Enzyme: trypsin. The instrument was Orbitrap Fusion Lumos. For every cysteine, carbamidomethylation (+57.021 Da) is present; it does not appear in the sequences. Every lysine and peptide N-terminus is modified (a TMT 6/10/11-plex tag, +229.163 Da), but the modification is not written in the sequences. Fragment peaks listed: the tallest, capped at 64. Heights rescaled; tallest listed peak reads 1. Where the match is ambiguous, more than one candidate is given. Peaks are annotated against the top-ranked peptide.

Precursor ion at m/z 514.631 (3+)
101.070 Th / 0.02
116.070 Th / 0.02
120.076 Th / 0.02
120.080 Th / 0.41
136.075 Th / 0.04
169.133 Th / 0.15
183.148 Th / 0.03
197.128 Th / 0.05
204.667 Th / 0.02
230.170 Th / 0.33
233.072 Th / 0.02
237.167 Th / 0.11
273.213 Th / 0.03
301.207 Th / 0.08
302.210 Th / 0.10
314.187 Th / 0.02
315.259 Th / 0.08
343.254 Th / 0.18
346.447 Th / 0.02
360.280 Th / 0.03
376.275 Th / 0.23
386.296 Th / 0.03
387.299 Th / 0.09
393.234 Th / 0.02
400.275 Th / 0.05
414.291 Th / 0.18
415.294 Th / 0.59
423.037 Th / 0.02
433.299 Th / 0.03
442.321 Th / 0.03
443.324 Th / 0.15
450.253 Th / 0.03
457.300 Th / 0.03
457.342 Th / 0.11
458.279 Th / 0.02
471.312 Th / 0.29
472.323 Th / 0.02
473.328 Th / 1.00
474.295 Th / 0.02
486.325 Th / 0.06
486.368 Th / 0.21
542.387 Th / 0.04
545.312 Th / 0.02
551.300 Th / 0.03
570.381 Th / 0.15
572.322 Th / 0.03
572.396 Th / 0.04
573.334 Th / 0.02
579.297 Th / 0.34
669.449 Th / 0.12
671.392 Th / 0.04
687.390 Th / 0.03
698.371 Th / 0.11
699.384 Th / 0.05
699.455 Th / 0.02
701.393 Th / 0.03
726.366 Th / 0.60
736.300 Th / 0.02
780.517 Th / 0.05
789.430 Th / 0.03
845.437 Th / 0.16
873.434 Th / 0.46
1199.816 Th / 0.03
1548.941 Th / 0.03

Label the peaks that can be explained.
* 376.275 = y1 +K
* 473.328 = y2 +P
* 237.167 = y2++
* 572.396 = y3 +V
* 669.449 = y4 +P
* 393.234 = b1 +Y
* 450.253 = b2 +G
* 579.297 = b3 +E
* 726.366 = b4 +F
* 873.434 = b5 +F
* 551.300 = a3
* 698.371 = a4
* 845.437 = a5
* 169.133 = internal PV-CO
* 197.128 = internal PV
* 120.080 = imm(F)
* 136.075 = imm(Y)
* 230.170 = cleaved tag

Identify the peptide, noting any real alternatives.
{"YGEFFPVPK": 0.99}

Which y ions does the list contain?
y1, y2, y3 and y4.

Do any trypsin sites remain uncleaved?
None.